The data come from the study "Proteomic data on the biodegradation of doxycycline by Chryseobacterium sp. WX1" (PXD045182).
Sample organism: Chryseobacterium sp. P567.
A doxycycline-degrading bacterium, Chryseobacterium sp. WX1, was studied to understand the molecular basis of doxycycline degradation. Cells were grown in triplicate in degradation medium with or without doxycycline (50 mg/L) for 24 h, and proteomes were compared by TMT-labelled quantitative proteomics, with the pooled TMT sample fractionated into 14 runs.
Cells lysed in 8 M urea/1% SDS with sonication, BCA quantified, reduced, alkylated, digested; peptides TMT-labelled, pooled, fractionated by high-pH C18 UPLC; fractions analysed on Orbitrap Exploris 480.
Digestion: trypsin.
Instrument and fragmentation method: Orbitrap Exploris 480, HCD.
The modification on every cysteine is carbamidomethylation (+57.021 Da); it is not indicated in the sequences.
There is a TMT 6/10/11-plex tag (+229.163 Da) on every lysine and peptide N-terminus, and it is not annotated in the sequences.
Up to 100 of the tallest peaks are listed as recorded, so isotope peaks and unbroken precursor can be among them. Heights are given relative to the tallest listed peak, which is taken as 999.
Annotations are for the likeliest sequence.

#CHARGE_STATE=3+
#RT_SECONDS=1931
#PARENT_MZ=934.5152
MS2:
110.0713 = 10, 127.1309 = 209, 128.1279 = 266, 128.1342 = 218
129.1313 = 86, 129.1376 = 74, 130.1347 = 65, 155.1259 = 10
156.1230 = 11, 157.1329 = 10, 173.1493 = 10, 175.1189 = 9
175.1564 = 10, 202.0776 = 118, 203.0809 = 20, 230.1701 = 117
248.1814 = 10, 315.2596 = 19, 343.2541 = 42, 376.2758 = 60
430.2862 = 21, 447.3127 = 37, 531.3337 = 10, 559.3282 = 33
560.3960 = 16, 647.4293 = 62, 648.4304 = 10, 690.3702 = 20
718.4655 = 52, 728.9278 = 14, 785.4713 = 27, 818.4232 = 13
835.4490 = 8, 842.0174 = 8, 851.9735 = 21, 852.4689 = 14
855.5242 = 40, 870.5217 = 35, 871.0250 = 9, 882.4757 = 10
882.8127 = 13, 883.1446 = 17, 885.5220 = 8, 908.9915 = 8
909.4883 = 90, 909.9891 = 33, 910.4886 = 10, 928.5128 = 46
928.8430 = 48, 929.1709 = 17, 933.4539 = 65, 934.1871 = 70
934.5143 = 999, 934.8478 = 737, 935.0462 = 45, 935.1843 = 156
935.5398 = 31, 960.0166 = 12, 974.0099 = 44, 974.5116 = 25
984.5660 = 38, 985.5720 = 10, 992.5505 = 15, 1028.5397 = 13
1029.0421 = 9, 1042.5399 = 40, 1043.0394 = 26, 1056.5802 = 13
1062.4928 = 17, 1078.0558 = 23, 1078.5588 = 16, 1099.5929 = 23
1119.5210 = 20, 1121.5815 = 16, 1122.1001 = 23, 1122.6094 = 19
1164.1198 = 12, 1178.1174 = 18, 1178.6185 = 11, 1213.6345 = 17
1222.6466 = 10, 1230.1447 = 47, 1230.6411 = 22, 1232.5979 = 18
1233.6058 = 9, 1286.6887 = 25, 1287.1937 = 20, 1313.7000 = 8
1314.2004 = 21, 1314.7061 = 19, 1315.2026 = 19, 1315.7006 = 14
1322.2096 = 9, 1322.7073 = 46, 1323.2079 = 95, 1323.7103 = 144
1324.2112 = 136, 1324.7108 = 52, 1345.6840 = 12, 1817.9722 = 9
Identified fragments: 376.28 = y1; 447.31 = y2; 560.40 = y3; 647.43 = y4; 718.47 = y5; 855.52 = y6; 984.57 = y7; 1099.59 = y8; 728.93 = y9^2+; 785.47 = y10^2+; 842.02 = y11^2+; 870.52 = y12^2+; 992.55 = y14^2+; 1056.58 = y15^2+; 1122.10 = y16^2+; 1230.14 = y18^2+; 343.25 = b1; 430.29 = b2; 559.33 = b3; 690.37 = b4; 818.42 = b5; 1062.49 = b7; 1119.52 = b8; 1232.60 = b9; 1345.68 = b10; 851.97 = b11^2+; 1817.97 = b12; 909.49 = b12^2+; 974.01 = b13^2+; 1042.54 = b14^2+; 1078.06 = b15^2+; 1121.58 = b16^2+; 1178.12 = b17^2+; 1213.63 = b18^2+; 315.26 = a1; 531.33 = a3; 928.51 = prec-18^3+; 934.51 = prec^3+; 110.07 = imm. H; 230.17 = cleaved tag; 127.13 = tag reporter; 128.13 = tag reporter; 128.13 = tag reporter; 129.13 = tag reporter; 129.14 = tag reporter; 130.13 = tag reporter; 648.43 = y4 M+1; 852.47 = b11^2+ M+1; 871.03 = y12^2+ M+1; 909.99 = b12^2+ M+1; 910.49 = b12^2+ M+2; 928.84 = prec-18^3+ M+1; 929.17 = prec-18^3+ M+2; 934.85 = prec^3+ M+1; 935.18 = prec^3+ M+2; 974.51 = b13^2+ M+1; 985.57 = y7 M+1; 1043.04 = b14^2+ M+1; 1078.56 = b15^2+ M+1; 1122.61 = y16^2+ M+1; 1178.62 = b17^2+ M+1; 1230.64 = y18^2+ M+1; 1233.61 = b9 M+1
Likeliest peptide: LSEMQDEGILKDEHASLAK
Estimated probability: 99%
Alternative assignments: none
Error: -0.4 ppm | Matched intensity: 79% | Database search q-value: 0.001 | Neutral mass: 2800.524 Da | Residues the ladder does not order: D6-E7